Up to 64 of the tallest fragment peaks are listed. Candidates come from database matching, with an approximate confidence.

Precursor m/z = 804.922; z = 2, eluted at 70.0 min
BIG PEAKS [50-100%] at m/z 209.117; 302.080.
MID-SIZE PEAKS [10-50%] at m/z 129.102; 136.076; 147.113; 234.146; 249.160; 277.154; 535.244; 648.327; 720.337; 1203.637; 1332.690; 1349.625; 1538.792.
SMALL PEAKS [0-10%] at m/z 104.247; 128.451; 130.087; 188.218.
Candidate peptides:
1. LYEELLKEDEISK: 0.99
PTMs: none | Bonds covered: 7 of 12 | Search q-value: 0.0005 | Precursor neutral mass: 1607.829 Da
Peak assignments: 129.10 [y1-H2O], 130.09 [y1-NH3], 136.08 [immonium Y], 147.11 [y1], 234.15 [y2], 249.16 [a2], 277.15 [b2], 535.24 [b4], 648.33 [b5], 720.34 [y6], 1203.64 [y10], 1332.69 [y11]

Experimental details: Origin (species): Arabidopsis thaliana. Experimental condition: strain: Columbia-0; genotype: wild type. Digestion protease: trypsin. Tandem mass spectra were obtained on Q Exactive HF by means of HCD fragmentation.